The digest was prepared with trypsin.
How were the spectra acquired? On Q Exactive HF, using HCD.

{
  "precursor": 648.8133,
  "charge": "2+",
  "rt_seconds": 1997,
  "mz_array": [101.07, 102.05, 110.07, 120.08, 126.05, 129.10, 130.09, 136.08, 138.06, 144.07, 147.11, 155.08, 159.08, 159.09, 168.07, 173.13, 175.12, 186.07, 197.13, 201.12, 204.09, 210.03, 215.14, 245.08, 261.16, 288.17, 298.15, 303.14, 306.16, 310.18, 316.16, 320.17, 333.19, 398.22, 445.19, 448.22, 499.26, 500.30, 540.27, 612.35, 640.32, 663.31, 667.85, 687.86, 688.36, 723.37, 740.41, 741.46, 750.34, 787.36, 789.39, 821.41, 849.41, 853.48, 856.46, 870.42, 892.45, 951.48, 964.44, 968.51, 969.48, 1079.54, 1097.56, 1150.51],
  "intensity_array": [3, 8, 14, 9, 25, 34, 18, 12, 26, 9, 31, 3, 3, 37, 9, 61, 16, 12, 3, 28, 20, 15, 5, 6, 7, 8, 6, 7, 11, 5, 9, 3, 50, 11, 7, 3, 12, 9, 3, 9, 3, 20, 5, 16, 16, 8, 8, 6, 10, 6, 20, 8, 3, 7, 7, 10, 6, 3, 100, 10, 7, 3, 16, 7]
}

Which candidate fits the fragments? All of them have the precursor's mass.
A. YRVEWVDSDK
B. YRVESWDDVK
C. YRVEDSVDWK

Answer: C

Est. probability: 0.99
Peak labels:
Imm-E	102.05
y1-H2O	129.10
y1-NH3	130.09
Imm-Y	136.08
y1	147.11
Imm-W	159.09
b2-NH3	303.14
y2-NH3	316.16
b2	320.17
y2	333.19
y3	448.22
b5	663.31
b6	750.34
a7	821.41
b7	849.41
b8	964.44
b9	1150.51